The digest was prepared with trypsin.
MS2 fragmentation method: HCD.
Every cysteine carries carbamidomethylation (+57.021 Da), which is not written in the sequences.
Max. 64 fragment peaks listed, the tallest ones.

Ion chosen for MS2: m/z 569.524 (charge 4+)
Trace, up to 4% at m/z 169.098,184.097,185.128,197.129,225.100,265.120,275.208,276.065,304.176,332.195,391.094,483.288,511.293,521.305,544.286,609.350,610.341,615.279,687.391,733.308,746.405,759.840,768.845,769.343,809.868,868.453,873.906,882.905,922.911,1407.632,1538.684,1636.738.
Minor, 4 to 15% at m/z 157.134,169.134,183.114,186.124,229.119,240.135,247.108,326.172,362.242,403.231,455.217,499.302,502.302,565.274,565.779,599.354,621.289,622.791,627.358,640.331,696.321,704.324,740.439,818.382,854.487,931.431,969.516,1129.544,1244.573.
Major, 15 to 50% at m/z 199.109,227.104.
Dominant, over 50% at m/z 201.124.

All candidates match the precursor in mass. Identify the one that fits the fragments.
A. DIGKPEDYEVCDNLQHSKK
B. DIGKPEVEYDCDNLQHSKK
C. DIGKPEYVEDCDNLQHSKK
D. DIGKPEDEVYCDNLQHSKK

Option B.

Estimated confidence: 0.99
Peak labels:
ion	m/z
y2	275.208
y3	362.242
y4	499.302
y5	627.358
y6	740.439
y7	854.487
y8	969.516
y9	1129.544
y9^2	565.274
y10	1244.573
y10^2	622.791
y11	1407.632
y11^2	704.324
y12^2	768.845
y13^2	818.382
y14^2	882.905
y15^2	931.431
y15^3	621.289
b2	229.119
b5	511.293
b6	640.331
b8	868.453
y5-H2O	609.350
y5-NH3	610.341
y12-H2O^2	759.840
y13-NH3^2	809.868
y14-H2O^2	873.906
y15-NH3^2	922.911
b4-NH3^2	199.109
a2	201.124
GK internal	186.124
HS internal	225.100
PE internal	227.104
DC internal	276.065
PEV internal	326.172
DCD internal	391.094
PEVE internal	455.217
PEVEYD internal	733.308
y9^2 M+1	565.779
y12^2 M+1	769.343